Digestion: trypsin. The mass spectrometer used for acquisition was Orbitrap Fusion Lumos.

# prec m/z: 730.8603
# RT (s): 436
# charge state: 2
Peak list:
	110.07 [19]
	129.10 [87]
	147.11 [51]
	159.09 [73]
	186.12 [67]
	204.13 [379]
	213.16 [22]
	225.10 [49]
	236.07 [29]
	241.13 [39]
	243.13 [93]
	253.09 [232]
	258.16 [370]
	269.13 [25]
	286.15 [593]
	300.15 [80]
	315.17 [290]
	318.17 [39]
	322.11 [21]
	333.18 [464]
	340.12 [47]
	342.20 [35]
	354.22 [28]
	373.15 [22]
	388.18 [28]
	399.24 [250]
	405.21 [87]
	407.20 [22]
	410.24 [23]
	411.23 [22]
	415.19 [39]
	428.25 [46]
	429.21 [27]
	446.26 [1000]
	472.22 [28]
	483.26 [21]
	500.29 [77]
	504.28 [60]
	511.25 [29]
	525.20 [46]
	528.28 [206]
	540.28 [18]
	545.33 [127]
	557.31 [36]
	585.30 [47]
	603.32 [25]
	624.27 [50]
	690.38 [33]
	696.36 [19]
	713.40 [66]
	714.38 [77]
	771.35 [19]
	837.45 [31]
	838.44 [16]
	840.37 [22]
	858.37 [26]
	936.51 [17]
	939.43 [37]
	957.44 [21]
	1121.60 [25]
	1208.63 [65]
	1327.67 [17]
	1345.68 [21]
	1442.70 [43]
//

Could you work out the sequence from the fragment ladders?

Precursor m/z 730.8603, charge 2+, neutral mass 1459.706 Da.

Start at 19.018 (water plus a proton) and follow the y series from the C-terminus:
y1 147.11: +128.09 = K
y2 204.13: +57.02 = G
y3 318.17: +114.04 = N
y4 405.21: +87.04 = S
y5 504.28: +99.07 = V
y7 690.38: +186.10 = perhaps S + V (order unknown)
y8 837.45: +147.07 = F
y9 936.51: +99.06 = V
y11 1121.60: +185.09 = perhaps A + N, or G + Q (order unknown)
y12 1208.63: +87.03 = S
y13 1345.68: +137.05 = H
What remains between the final y ion and the whole peptide (MH+)? 115.03 = D

b series (read from the N-terminus; start 1.007, a proton):
b2 253.09: +252.08 = perhaps D + H (order unknown)
b3 340.12: +87.03 = S
b5 525.20: +185.08 = perhaps A + N, or G + Q (order unknown)
b6 624.27: +99.07 = V
b7 771.35: +147.08 = F
b8 858.37: +87.02 = S
b9 957.44: +99.07 = V

Result: DHS[gap 185.08]VFSVVSNGK, incomplete where a mass is shown.

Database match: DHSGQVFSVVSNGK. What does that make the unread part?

185.08: GQ, 185.080 by calculation
Whole peptide: calculated 1459.706 Da, measured 1459.706.

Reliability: confident, 99%
Annotation: 110.07 [immonium H]; 129.10 [y1-H2O]; 147.11 [y1]; 186.12 [y2-H2O]; 204.13 [y2]; 225.10 [a2]; 253.09 [b2]; 318.17 [y3]; 322.11 [b3-H2O]; 340.12 [b3]; 388.18 [y4-NH3]; 405.21 [y4]; 504.28 [y5]; 525.20 [b5]; 624.27 [b6]; 690.38 [y7]; 771.35 [b7]; 837.45 [y8]; 840.37 [b8-H2O]; 858.37 [b8]; 936.51 [y9]; 939.43 [b9-H2O]; 957.44 [b9]; 1121.60 [y11]; 1208.63 [y12]; 1327.67 [y13-H2O]; 1345.68 [y13]